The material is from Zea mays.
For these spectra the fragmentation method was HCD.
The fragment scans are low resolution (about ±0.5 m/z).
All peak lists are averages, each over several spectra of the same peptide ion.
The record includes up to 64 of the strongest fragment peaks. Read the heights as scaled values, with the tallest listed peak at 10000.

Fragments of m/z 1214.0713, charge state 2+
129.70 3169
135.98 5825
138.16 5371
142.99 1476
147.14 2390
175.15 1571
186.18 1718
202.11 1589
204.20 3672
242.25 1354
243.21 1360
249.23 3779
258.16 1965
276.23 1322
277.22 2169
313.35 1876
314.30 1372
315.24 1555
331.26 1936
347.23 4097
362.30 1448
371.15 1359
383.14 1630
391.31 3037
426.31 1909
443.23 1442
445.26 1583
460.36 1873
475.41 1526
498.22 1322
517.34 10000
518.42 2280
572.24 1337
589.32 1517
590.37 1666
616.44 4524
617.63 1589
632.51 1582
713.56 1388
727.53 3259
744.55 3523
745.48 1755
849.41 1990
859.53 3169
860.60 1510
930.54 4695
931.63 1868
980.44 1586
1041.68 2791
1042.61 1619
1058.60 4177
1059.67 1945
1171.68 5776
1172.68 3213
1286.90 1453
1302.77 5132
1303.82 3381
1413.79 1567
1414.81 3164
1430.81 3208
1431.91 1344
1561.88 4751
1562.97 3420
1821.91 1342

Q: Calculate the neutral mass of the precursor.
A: Evaluating 2 × (m/z − 1.00728) gives 2426.128 Da.

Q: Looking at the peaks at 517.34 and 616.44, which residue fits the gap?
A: The match is valine (V): gap 99.10, residue mass 99.07.

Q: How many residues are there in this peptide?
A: The peptide is 21 residues long.

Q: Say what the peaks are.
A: y1 147.14; y2 276.23; y3 347.23; y4 460.36; y5 517.34; y6 616.44; y7 744.55; y8 859.53; y9 930.54; y10 1058.60; y11 1171.68; y12 1302.77; y13 1430.81; y14 1561.88; b2 277.22; b3 391.31; y2-H2O 258.16; y4-NH3 443.23; y10-NH3 1041.68; y13-NH3 1413.79; b5-H2O 589.32; b5-NH3 590.37; b7-NH3 849.41; b8-NH3 980.44; a2 249.23; y5 13C 518.42; y6 13C 617.63; y7 13C 745.48; y8 13C 860.60; y9 13C 931.63; y10-NH3 13C 1042.61; y10 13C 1059.67; y11 13C 1172.68; y12 13C 1303.82; y13 13C 1431.91; y14 13C 1562.97

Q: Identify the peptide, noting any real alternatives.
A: YLNSEC(+57.02)VMQMLQADQVGLAEK - very high, 99%

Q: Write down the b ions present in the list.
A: b2 and b3.